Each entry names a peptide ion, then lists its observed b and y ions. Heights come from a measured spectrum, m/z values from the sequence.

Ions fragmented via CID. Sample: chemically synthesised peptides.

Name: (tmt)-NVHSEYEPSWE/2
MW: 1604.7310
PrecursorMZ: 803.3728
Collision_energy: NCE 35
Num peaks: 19
334.140 80 y2+
344.213 20 b1+
421.172 10 y3+
443.282 30 b2+
480.243 30 b6++
518.225 450 y4+
544.764 180 b7++
580.340 80 b3+
593.291 120 b8++
636.807 160 b9++
647.267 40 y5+
667.372 30 b4+
729.846 100 b10++
796.415 20 b5+
959.478 150 b6+
1026.405 20 y8+
1088.521 999 b7+
1163.464 10 y9+
1272.606 30 b9+

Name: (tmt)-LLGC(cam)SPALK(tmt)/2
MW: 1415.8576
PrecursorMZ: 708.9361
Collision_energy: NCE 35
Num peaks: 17
343.254 789 b1+
376.276 539 y1+
456.338 649 b2+
489.360 300 y2+
513.360 290 b3+
537.813 30 y8++
560.397 60 y3+
657.450 999 y4+
673.390 390 b4+
744.482 500 y5+
760.422 519 b5+
857.475 20 b6+
904.512 240 y6+
928.512 290 b7+
961.534 999 y7+
1041.596 340 b8+
1074.618 939 y8+

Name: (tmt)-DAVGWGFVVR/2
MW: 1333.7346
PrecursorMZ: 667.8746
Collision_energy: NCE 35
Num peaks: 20
274.187 50 y2+
289.176 30 y5++
345.197 639 b1+
373.256 90 y3+
410.727 10 y7++
416.234 539 b2+
460.261 10 y8++
515.303 539 b3+
520.324 270 y4+
572.324 340 b4+
577.346 270 y5+
758.403 300 b5+
763.425 230 y6+
815.425 649 b6+
820.446 929 y7+
919.515 470 y8+
962.493 789 b7+
990.552 999 y9+
1061.562 609 b8+
1160.630 579 b9+

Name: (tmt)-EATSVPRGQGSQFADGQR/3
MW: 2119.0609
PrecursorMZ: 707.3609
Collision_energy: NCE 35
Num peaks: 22
359.213 30 b1+
360.199 260 y3+
430.250 20 b2+
485.780 20 b7++
531.298 20 b3+
546.263 10 y5+
578.320 10 b9++
606.830 10 b10++
618.330 60 b4+
650.346 20 b11++
693.331 50 y6+
714.376 40 b12++
717.398 60 b5+
787.910 60 b13++
795.393 20 y15++
823.428 40 b14++
845.916 30 y16++
880.942 999 b15++
909.453 30 b16++
965.444 30 y9+
973.482 80 b17++
1150.524 30 y11+

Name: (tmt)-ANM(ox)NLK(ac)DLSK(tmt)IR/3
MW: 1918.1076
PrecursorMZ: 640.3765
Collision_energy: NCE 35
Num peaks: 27
288.203 70 y2+
301.207 170 b1+
323.234 60 y3++
366.750 120 y4++
415.250 410 b2+
480.263 20 b6++
480.806 290 y6++
537.776 10 b7++
562.286 100 b3+
565.858 50 y7++
594.318 200 b8++
622.400 240 y8++
645.461 60 y3+
676.329 170 b4+
679.422 260 y9++
732.493 180 y4+
752.940 80 y10++
789.413 220 b5+
809.961 270 y11++
816.463 400 b10++
845.577 500 y5+
873.005 649 b11++
959.518 80 b6+
960.604 250 y6+
1074.545 999 b7+
1130.709 80 y7+
1187.629 20 b8+

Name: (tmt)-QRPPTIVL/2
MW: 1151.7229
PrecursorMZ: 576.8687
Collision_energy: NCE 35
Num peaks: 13
231.170 40 y2+
358.229 50 b1+
405.245 100 b5++
445.302 30 y4+
461.787 380 b6++
511.321 999 b7++
514.330 100 b2+
542.355 10 y5+
639.408 170 y6+
795.509 50 y7+
809.483 30 b5+
922.567 110 b6+
1021.636 30 b7+

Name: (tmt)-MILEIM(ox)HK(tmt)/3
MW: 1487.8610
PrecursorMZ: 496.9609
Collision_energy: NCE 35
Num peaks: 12
257.171 538 y2++
330.689 307 y3++
376.276 692 y1+
387.231 461 y4++
474.295 77 b2+
513.335 999 y2+
557.304 154 b7++
587.379 154 b3+
660.370 154 y3+
716.421 999 b4+
829.505 461 b5+
976.541 154 b6+

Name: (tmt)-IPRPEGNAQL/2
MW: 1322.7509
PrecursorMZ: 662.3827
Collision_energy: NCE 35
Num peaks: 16
260.160 10 y2+
343.254 360 b1+
411.755 320 b5++
440.307 20 b2+
497.288 110 b7++
502.262 20 y5+
532.806 150 b8++
596.408 609 b3+
631.305 80 y6+
728.357 80 y7+
822.503 80 b5+
884.458 10 y8+
981.511 999 y9+
993.568 30 b7+
1064.605 80 b8+
1192.664 10 b9+

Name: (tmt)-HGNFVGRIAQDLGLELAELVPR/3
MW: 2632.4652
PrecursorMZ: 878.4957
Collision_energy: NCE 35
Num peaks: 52
272.172 40 y2+
343.185 30 b4++
367.229 70 b1+
371.240 50 y3+
392.719 20 b5++
463.769 40 y8++
484.324 270 y4+
499.280 120 b7++
520.311 30 y9++
538.294 70 b3+
548.822 20 y10++
555.822 20 b8++
591.341 90 b9++
605.364 40 y11++
613.367 100 y5+
655.370 70 b10++
662.877 30 y12++
684.404 210 y6+
685.362 140 b4+
712.883 999 b11++
726.906 70 y13++
762.425 40 y14++
769.425 220 b12++
784.430 120 b5+
797.488 350 y7+
818.967 70 y15++
841.452 140 b6+
854.478 330 b14++
897.018 20 y16++
919.000 569 b15++
925.528 30 y17++
926.531 200 y8+
975.063 40 y18++
975.542 230 b16++
997.553 40 b7+
1011.060 200 b17++
1039.615 60 y9+
1048.597 50 y19++
1075.581 719 b18++
1096.636 200 y10+
1105.618 90 y20++
1110.637 20 b8+
1132.123 220 b19++
1134.129 549 y21++
1181.674 300 b9+
1209.720 589 y11+
1230.184 140 b21++
1324.747 80 y12+
1424.760 20 b11+
1452.806 30 y13+
1523.843 60 y14+
1636.927 40 y15+

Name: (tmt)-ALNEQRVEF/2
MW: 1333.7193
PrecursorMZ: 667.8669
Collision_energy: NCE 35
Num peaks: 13
301.207 143 b1+
414.291 169 b2+
471.272 454 b6++
520.806 182 b7++
528.334 182 b3+
550.298 39 y4+
585.327 999 b8++
657.377 558 b4+
678.357 506 y5+
785.435 117 b5+
807.400 39 y6+
921.442 143 y7+
1034.526 169 y8+

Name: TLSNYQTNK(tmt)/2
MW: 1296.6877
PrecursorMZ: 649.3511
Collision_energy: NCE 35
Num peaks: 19
215.139 60 b2+
302.171 30 b3+
360.216 20 y4++
376.276 300 y1+
416.214 60 b4+
441.748 120 y5++
490.319 639 y2+
498.769 100 y6++
542.285 959 y7++
579.277 300 b5+
591.366 999 y3+
598.827 20 y8++
707.336 170 b6+
719.425 829 y4+
808.384 90 b7+
882.488 280 y5+
922.427 60 b8+
996.531 120 y6+
1083.563 210 y7+

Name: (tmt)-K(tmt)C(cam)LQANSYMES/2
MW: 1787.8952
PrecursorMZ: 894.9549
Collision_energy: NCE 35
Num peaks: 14
530.323 50 b5++
587.428 260 b1+
630.860 350 b7++
712.392 569 b8++
730.271 10 y6+
747.459 20 b2+
777.912 470 b9++
842.434 999 b10++
860.543 40 b3+
988.601 100 b4+
1059.639 60 b5+
1173.681 50 b6+
1260.714 30 b7+
1423.777 20 b8+

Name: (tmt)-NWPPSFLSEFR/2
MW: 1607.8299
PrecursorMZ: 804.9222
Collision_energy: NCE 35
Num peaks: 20
322.187 150 y2+
344.213 310 b1+
451.230 60 y3+
530.292 380 b2+
538.262 30 y4+
540.280 20 y9++
627.345 30 b3+
633.319 10 y10++
651.346 30 y5+
798.414 20 y6+
811.430 20 b5+
885.446 30 y7+
958.498 50 b6+
982.499 150 y8+
1071.583 60 b7+
1079.552 999 y9+
1158.615 70 b8+
1265.631 170 y10+
1287.657 170 b9+
1434.725 40 b10+

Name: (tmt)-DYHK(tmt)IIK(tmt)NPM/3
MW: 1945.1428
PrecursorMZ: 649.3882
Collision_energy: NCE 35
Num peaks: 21
247.111 93 y2+
345.197 418 b1+
361.154 23 y3+
416.252 23 y5++
472.794 46 y6++
501.792 790 b4++
508.260 139 b2+
558.334 976 b5++
614.876 581 b6++
651.423 23 y7++
718.412 418 y4+
719.952 441 y8++
793.505 209 b7++
801.484 999 y9++
831.496 395 y5+
850.527 488 b8++
899.053 46 b9++
944.580 232 y6+
1002.577 46 b4+
1115.661 46 b5+
1228.745 23 b6+